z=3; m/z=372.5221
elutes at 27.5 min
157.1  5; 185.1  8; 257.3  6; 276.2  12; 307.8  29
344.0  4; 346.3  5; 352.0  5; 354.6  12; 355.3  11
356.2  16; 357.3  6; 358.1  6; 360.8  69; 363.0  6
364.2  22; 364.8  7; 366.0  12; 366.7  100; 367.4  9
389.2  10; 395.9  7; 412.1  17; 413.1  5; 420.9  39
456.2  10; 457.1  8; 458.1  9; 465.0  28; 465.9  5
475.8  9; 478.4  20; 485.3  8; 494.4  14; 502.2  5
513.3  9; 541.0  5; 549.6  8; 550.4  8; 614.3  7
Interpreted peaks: 276.2 -> b2 | 307.8 -> y5^2+ | 355.3 -> y6-H2O^2+ | 364.2 -> y6^2+ | 366.7 -> precursor-H2O^3+ | 389.2 -> b3 | 412.1 -> y3 | 413.1 -> y3 isotope | 420.9 -> y7^2+ | 478.4 -> y8^2+ | 485.3 -> b8^2+ | 502.2 -> b4 | 513.3 -> y4 | 614.3 -> y5
Match: C[+57.0215]DLLTTHQK
Est. probability: 0.99
Modified residues: carbamidomethylation on C1; Calculated mass: 1114.5441 Da; Mass error: +0.3 ppm; Intensity explained: 51%; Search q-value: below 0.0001

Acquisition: The sample analysed here came from Magallana gigas. The protease here was trypsin. The method of fragmentation was CID. Fragment tolerance: 0.5 m/z.